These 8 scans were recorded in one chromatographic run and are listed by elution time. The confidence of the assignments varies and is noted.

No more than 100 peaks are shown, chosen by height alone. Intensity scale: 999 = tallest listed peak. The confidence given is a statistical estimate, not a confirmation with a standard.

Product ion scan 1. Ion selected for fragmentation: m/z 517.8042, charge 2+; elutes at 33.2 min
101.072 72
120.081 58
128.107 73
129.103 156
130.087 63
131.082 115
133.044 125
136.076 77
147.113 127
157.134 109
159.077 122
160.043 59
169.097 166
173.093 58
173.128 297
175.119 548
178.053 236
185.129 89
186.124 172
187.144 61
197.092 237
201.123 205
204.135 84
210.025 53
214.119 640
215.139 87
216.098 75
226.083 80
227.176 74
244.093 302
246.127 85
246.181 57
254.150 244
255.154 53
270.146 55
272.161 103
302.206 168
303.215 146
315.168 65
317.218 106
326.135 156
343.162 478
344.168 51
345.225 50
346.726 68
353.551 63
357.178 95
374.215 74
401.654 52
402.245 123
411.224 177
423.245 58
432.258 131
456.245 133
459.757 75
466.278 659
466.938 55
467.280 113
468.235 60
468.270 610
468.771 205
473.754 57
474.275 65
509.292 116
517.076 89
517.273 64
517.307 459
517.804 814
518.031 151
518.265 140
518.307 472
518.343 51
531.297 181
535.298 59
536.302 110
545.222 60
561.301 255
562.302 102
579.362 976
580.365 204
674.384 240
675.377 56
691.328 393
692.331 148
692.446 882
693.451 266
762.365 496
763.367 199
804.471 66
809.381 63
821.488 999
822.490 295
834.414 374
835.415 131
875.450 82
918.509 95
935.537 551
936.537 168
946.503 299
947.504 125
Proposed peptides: {"VNELIYKR": "99%"}
Formula: C47H79N13O13 | Precursor error: +1.8 ppm | Observed mass: 1033.594 Da | Peptide ends: one end was not made by the enzyme
Peak assignments: 175.12 (y1), 303.22 (y2), 466.28 (y3), 579.36 (y4), 692.45 (y5), 346.73 (y5++), 821.49 (y6), 935.54 (y7), 468.27 (y7++), 214.12 (b2), 343.16 (b3), 456.25 (b4), 402.25 (y6-H2O++), 918.51 (y7-NH3), 459.76 (y7-NH3++), 197.09 (b2-NH3), 326.14 (b3-NH3), 186.12 (a2), 315.17 (a3), 509.29 (p-NH3++), 517.80 (p++), 216.10 (internal NE-CO), 226.08 (internal NE-H2O), 227.18 (internal LI), 244.09 (internal NE), 357.18 (internal NEL), 136.08 (Imm-Y), 344.17 (b3 13C), 467.28 (y3 13C), 468.77 (y7++ 13C), 518.31 (p++ 13C), 580.37 (y4 13C), 693.45 (y5 13C), 822.49 (y6 13C), 936.54 (y7 13C)

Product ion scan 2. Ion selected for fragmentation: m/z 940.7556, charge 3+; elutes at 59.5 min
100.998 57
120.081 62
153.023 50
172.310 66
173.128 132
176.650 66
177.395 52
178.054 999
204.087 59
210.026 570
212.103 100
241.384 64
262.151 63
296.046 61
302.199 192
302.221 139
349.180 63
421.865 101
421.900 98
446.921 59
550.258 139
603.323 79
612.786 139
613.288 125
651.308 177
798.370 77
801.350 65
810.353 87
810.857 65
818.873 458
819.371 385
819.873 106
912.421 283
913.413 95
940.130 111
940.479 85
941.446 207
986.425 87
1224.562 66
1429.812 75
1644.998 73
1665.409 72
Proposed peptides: {"TVENGLC(cam)SSSFPNSGGPSQNFTSNSSR isolated at M+2": "85%", "other": "15%"}
Formula: C114H176N36O46S | Observed mass: 2819.245 Da (M+2 peak)
Peak assignments: 262.15 (y2), 349.18 (y3), 550.26 (y5), 651.31 (y6), 798.37 (y7), 912.42 (y8), 1224.56 (y11), 612.79 (y11++), 818.87 (y16++), 810.35 (y16-NH3++), 173.13 (a2), 212.10 (internal GGP), 120.08 (Imm-F), 613.29 (y11++ 13C), 810.86 (y16-NH3++ 13C), 819.37 (y16++ 13C), 819.87 (y16++ 13C2)

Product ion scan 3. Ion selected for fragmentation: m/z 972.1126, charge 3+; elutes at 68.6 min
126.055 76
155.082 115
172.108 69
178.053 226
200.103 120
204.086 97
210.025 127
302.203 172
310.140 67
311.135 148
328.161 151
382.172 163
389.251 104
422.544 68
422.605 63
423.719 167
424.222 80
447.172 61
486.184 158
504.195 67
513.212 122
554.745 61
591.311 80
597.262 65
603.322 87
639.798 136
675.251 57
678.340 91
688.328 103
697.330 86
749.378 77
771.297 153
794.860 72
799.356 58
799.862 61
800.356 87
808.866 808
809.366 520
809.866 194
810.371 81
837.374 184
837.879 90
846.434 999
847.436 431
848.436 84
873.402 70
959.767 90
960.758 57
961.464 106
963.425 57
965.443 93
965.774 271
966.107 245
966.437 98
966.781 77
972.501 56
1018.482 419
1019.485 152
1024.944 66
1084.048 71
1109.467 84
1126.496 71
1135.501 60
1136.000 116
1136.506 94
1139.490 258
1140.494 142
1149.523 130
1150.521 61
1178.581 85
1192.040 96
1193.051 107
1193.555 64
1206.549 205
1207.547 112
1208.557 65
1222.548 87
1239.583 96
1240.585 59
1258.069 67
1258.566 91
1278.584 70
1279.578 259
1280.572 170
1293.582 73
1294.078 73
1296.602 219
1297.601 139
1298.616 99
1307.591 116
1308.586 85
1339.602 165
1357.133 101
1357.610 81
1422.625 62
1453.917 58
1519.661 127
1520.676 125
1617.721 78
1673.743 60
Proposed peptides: {"QAQAMLSSHGDLGPPDTGMGDPASSDLTR isolated at M+2": "99%"}
Formula: C118H190N36O46S2 | Observed mass: 2913.316 Da (M+2 peak)
Peak assignments: 389.25 (y3), 591.31 (y5), 678.34 (y6), 749.38 (y7), 846.43 (y8), 423.72 (y8++), 961.46 (y9), 1018.48 (y10), 1149.52 (y11), 1206.55 (y12), 1307.59 (y13), 1422.63 (y14), 1519.66 (y15), 808.87 (y16++), 1673.74 (y17), 837.37 (y17++), 1135.50 (y23++), 1192.04 (y24++), 200.10 (b2), 328.16 (b3), 1126.50 (b11), 1239.58 (b12), 1296.60 (b13), 697.33 (b14++), 311.14 (b3-NH3), 382.17 (b4-NH3), 513.21 (b5-NH3), 800.36 (b8-NH3), 1109.47 (b11-NH3), 554.75 (b11-H2O++), 1222.55 (b12-NH3), 1278.58 (b13-H2O), 1279.58 (b13-NH3), 639.80 (b13-H2O++), 688.33 (b14-H2O++), 794.86 (b16-NH3++), 873.40 (b18-H2O++), 1024.94 (b21-H2O++), 172.11 (a2), 965.44 (p-H2O+++), 965.77 (p-NH3+++), 155.08 (internal GP), 310.14 (internal PPD), 424.22 (y8++ 13C), 809.37 (y16++ 13C), 809.87 (y16++ 13C2), 810.37 (y16++ 13C3), 837.88 (y17++ 13C), 847.44 (y8 13C), 848.44 (y8 13C2), 966.11 (p-NH3+++ 13C), 966.44 (p-NH3+++ 13C2), 1019.49 (y10 13C), 1136.00 (y23++ 13C), 1136.51 (y23++ 13C2), 1150.52 (y11 13C), 1207.55 (y12 13C), 1208.56 (y12 13C2), 1240.59 (b12 13C), 1280.57 (b13-NH3 13C), 1297.60 (b13 13C), 1308.59 (y13 13C), 1520.68 (y15 13C)

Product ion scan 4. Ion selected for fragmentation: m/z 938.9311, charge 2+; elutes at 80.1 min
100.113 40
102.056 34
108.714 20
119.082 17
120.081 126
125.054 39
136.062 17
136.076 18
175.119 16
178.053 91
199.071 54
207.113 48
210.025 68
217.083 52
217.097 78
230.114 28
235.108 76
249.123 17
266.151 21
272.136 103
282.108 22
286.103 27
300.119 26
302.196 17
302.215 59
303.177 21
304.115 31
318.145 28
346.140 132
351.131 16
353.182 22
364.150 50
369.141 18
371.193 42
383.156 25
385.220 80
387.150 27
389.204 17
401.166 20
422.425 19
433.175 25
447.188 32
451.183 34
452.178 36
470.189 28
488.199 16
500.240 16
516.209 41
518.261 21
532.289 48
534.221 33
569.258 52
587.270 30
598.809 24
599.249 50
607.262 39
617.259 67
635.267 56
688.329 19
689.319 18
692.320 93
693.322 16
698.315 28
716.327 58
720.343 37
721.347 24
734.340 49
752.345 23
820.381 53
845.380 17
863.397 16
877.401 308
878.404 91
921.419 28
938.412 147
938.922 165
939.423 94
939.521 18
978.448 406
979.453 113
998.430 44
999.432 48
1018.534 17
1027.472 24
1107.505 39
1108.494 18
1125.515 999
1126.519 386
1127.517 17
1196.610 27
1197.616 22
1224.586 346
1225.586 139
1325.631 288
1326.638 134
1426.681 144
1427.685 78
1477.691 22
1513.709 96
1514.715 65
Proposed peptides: {"FSESTTVFTGQC(cam)FID(-h2o)R": "90%"}
Formula: C83H121N21O27S | Precursor error: +0.8 ppm | Observed mass: 1875.848 Da
Peak assignments: 175.12 (y1), 272.14 (y2), 385.22 (y3), 532.29 (y4), 692.32 (y5), 820.38 (y6), 877.40 (y7), 978.45 (y8), 1125.52 (y9), 1224.59 (y10), 1325.63 (y11), 1426.68 (y12), 1513.71 (y13), 235.11 (b2), 364.15 (b3), 451.18 (b4), 752.35 (b7), 1107.51 (y9-H2O), 1108.49 (y9-NH3), 217.10 (b2-H2O), 346.14 (b3-H2O), 433.18 (b4-H2O), 534.22 (b5-H2O), 635.27 (b6-H2O), 734.34 (b7-H2O), 207.11 (a2), 199.07 (internal SE-H2O), 217.08 (internal SE), 249.12 (internal FT), 286.10 (internal SES-H2O), 304.12 (internal SES), 389.20 (internal STTV), 102.06 (Imm-E), 120.08 (Imm-F), 693.32 (y5 13C), 878.40 (y7 13C), 979.45 (y8 13C), 1126.52 (y9 13C), 1127.52 (y9 13C2), 1225.59 (y10 13C), 1326.64 (y11 13C), 1427.69 (y12 13C), 1514.72 (y13 13C)

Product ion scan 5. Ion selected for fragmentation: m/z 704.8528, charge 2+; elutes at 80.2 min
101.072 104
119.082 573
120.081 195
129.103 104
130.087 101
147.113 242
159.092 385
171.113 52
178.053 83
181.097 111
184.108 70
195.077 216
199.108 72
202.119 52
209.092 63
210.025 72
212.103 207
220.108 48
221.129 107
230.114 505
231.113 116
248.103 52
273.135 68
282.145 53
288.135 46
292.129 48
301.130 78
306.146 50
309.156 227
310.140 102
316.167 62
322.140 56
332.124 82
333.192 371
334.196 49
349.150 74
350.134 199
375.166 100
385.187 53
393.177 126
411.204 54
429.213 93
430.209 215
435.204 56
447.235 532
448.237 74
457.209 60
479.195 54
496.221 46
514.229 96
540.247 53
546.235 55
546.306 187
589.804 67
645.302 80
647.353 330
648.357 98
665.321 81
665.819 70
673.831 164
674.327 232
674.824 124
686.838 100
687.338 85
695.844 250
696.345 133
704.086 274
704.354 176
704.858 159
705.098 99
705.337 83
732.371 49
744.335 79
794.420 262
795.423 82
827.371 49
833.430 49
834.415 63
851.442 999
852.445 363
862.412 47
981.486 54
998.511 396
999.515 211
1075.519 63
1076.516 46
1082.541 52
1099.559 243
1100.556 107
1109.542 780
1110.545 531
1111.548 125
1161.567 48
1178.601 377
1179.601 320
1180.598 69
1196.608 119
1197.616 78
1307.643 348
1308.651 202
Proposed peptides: {"TQ(-nh3)PTFGFTVNWK": "45%", "other": "55%"}
Observed mass: 1407.691 Da
Peak assignments: 147.11 (y1), 333.19 (y2), 447.24 (y3), 546.31 (y4), 647.35 (y5), 794.42 (y6), 851.44 (y7), 998.51 (y8), 1099.56 (y9), 1196.61 (y10), 1307.64 (y11), 310.14 (b3), 129.10 (y1-H2O), 130.09 (y1-NH3), 316.17 (y2-NH3), 430.21 (y3-NH3), 833.43 (y7-H2O), 834.42 (y7-NH3), 981.49 (y8-NH3), 1082.54 (y9-NH3), 1178.60 (y10-H2O), 589.80 (y10-H2O++), 195.08 (b2-H2O), 292.13 (b3-H2O), 393.18 (b4-H2O), 540.25 (b5-H2O), 744.34 (b7-H2O), 282.15 (a3), 695.84 (p-H2O++), 171.11 (internal PT-CO), 181.10 (internal Q(-nh3)P-CO), 199.11 (internal PT), 209.09 (internal Q(-nh3)P), 273.14 (internal NW-CO), 288.14 (internal TFG-H2O), 301.13 (internal NW), 306.15 (internal TFG), 457.21 (internal Q(-nh3)PTF), 120.08 (Imm-F), 159.09 (Imm-W), 334.20 (y2 13C), 448.24 (y3 13C), 648.36 (y5 13C), 696.35 (p-H2O++ 13C), 795.42 (y6 13C), 852.45 (y7 13C), 999.52 (y8 13C), 1100.56 (y9 13C), 1179.60 (y10-H2O 13C), 1180.60 (y10-H2O 13C2), 1197.62 (y10 13C), 1308.65 (y11 13C)

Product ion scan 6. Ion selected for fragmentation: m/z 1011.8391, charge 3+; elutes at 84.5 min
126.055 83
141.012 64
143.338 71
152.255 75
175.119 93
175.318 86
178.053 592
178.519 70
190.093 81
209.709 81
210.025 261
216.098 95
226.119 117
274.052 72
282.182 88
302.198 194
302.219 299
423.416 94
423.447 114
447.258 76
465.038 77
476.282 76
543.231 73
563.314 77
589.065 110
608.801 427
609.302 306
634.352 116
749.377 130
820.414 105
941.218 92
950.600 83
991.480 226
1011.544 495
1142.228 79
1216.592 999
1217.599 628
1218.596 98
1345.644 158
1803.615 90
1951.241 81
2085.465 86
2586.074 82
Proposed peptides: {"LSVFQQGVDQGLSLSQEPQGNADASSLTR isolated at M+1": "90%"}
Formula: C127H206N38O48 | Observed mass: 3032.495 Da (M+1 peak)
Peak assignments: 175.12 (y1), 476.28 (y4), 563.31 (y5), 634.35 (y6), 749.38 (y7), 820.41 (y8), 991.48 (y10), 1216.59 (y12), 608.80 (y12++), 1345.64 (y13), 447.26 (b4), 282.18 (b3-H2O), 216.10 (internal SQ), 226.12 (internal PQ), 609.30 (y12++ 13C), 1217.60 (y12 13C), 1218.60 (y12 13C2)

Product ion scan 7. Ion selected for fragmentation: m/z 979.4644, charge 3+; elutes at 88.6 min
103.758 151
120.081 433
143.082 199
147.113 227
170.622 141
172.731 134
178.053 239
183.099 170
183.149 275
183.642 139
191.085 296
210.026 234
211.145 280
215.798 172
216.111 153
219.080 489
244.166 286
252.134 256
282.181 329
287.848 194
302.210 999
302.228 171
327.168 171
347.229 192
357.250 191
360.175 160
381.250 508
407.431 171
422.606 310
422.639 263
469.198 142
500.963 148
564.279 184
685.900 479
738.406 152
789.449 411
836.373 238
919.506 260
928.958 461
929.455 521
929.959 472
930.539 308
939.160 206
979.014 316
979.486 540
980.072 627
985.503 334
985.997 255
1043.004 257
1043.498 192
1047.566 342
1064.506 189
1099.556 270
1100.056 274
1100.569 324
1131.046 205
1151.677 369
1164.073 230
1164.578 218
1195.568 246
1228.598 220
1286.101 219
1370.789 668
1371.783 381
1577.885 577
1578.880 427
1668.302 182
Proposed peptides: {"SMFNEELDLPIDDKLDNQC(cam)VSVEPK isolated at M+1": "85%", "other": "15%"}
Formula: C125H199N31O46S2 | Observed mass: 2935.371 Da (M+1 peak)
Peak assignments: 147.11 (y1), 244.17 (y2), 928.96 (y16++), 985.50 (y17++), 1043.00 (y18++), 1099.56 (y19++), 1164.07 (y20++), 1228.60 (y21++), 219.08 (b2), 191.09 (a2), 120.08 (Imm-F), 929.46 (y16++ 13C), 929.96 (y16++ 13C2), 986.00 (y17++ 13C), 1043.50 (y18++ 13C), 1100.06 (y19++ 13C), 1164.58 (y20++ 13C)

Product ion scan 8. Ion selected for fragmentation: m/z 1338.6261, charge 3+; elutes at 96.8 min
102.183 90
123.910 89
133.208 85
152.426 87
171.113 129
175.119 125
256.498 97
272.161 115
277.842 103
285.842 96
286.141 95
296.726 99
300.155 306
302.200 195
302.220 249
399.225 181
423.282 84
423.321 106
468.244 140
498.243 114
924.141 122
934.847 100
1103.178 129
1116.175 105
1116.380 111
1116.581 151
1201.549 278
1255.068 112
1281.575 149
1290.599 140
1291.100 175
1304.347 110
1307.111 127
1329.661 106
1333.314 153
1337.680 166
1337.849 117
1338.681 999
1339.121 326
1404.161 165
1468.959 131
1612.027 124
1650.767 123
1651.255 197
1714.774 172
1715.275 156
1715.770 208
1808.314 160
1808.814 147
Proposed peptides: {"LGEVSVESENYVQAVEEFQSC(cam)LN(deam)LQEQYLEAHDR": "25%", "LGEVSVESENYVQAVEEFQSC(cam)LNLQEQ(deam)YLEAHDR": "20%", "LGEVSVESENYVQAVEEFQSC(cam)LNLQ(deam)EQYLEAHDR": "20%", "LGEVSVESENYVQAVEEFQ(deam)SC(cam)LNLQEQYLEAHDR": "15%", "other": "20%"}
The fragments leave the site open.
Observed mass: 4012.856 Da
Peak assignments, assuming the first: 175.12 (y1), 498.24 (y4), 1255.07 (y20++), 1290.60 (y21++), 1404.16 (y23++), 1808.31 (y30++), 171.11 (b2), 300.16 (b3), 399.23 (b4), 1281.58 (y21-H2O++), 468.24 (b5-H2O), 272.16 (a3), 286.14 (internal GEV), 1291.10 (y21++ 13C), 1808.81 (y30++ 13C)

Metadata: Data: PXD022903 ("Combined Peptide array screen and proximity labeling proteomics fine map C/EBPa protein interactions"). The sample originates from Homo sapiens. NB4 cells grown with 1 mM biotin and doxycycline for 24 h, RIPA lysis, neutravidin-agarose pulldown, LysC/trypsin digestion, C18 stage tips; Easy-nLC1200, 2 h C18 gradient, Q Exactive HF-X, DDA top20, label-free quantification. Sample conditions: strain: NB4; material: cells; extract: neutravidin pulldown of biotinylated proteins; method: BioID, label-free DDA, Q Exactive HF-X. Proteolytic enzyme: trypsin. The peptide ions were fragmented by HCD.